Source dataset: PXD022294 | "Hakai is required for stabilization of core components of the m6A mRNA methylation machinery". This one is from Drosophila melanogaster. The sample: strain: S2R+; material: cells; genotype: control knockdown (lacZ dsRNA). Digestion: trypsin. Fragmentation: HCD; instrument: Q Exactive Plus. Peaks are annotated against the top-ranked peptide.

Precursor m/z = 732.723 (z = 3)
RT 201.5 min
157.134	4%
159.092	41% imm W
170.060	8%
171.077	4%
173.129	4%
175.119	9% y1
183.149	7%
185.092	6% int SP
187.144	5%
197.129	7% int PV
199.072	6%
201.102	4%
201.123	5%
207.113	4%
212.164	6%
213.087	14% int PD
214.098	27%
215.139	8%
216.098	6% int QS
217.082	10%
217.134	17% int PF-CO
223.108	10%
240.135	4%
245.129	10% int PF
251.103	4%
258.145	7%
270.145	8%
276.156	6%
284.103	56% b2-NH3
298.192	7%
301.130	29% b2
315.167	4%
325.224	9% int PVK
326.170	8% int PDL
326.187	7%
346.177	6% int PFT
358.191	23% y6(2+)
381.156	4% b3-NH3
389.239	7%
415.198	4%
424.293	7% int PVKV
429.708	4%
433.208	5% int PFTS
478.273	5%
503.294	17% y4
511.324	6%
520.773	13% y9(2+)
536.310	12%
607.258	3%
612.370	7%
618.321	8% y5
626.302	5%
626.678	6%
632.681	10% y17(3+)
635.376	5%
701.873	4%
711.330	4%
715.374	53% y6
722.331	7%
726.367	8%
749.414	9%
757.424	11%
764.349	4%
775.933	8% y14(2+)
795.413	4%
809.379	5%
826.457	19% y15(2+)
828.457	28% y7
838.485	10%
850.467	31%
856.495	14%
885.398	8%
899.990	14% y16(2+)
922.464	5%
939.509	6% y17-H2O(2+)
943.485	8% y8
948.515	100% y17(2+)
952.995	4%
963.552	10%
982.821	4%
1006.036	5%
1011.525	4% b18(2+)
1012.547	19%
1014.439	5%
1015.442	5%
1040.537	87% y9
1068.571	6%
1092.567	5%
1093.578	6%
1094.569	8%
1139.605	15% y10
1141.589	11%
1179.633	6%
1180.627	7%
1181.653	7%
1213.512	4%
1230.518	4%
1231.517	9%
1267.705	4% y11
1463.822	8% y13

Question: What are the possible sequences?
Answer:
1) WNPFTSPVKVPDLPDIQSR [0.99]